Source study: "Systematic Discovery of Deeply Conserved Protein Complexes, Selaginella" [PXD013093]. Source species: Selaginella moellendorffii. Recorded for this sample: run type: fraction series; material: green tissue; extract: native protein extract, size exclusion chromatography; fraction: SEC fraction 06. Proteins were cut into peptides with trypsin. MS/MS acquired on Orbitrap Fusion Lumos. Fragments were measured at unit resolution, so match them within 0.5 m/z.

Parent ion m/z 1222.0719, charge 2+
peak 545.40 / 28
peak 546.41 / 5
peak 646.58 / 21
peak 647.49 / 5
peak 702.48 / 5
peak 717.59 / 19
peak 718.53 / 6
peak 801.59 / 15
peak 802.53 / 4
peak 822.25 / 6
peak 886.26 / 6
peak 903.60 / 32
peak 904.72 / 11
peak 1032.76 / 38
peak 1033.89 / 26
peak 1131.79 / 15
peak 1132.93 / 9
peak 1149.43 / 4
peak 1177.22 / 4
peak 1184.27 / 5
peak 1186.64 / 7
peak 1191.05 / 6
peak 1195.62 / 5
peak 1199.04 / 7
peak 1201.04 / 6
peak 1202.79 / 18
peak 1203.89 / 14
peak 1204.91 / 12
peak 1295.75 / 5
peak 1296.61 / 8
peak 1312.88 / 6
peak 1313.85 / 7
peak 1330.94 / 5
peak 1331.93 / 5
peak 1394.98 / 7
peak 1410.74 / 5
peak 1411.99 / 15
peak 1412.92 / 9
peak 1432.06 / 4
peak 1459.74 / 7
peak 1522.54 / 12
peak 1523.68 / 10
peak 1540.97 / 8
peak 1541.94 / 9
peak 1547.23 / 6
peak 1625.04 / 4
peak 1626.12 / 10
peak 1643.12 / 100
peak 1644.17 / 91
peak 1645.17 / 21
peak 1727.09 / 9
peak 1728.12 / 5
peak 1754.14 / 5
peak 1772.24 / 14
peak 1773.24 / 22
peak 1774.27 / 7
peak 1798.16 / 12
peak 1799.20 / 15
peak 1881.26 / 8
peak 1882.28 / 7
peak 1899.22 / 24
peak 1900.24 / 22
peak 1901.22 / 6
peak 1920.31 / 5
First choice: YVDFFEPNTQAVEWATPWSR (near certain, 99%)
Modified residues: none; Molecular formula: C115H155N27O33; Mass error: +0.5 ppm; Matched intensity: 76%; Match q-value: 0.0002; Precursor neutral mass: 2442.129 Da
Peaks accounted for: y4 (545.40) | y5 +T (646.58) | y6 +A (717.59) | y7 +W (903.60) | y8 +E (1032.76) | y9 +V (1131.79) | y10 +A (1202.79) | y11 +Q (1330.94) | y12 +T (1432.06) | y14 +PN (1643.12) | y14 2+ (822.25) | y15 +E (1772.24) | b6 (801.59) | b12 (1411.99) | b13 +E (1540.97) | b14 +W (1727.09) | b15 +A (1798.16) | b16 +T (1899.22) | y11-NH3 (1313.85) | y14-H2O (1625.04) | y14-NH3 (1626.12) | y15-H2O (1754.14) | b11-NH3 (1295.75) | b12-NH3 (1394.98) | b16-H2O (1881.26) | y4 M+1 (546.41) | y5 M+1 (647.49) | y6 M+1 (718.53) | b6 M+1 (802.53) | y7 M+1 (904.72) | y9 M+1 (1132.93) | y10 M+1 (1203.89) | y11 M+1 (1331.93) | b12 M+1 (1412.92) | b13 M+1 (1541.94) | y14 M+1 (1644.17) | b14 M+1 (1728.12) | b15 M+1 (1799.20) | b16-H2O M+1 (1882.28) | b16 M+1 (1900.24)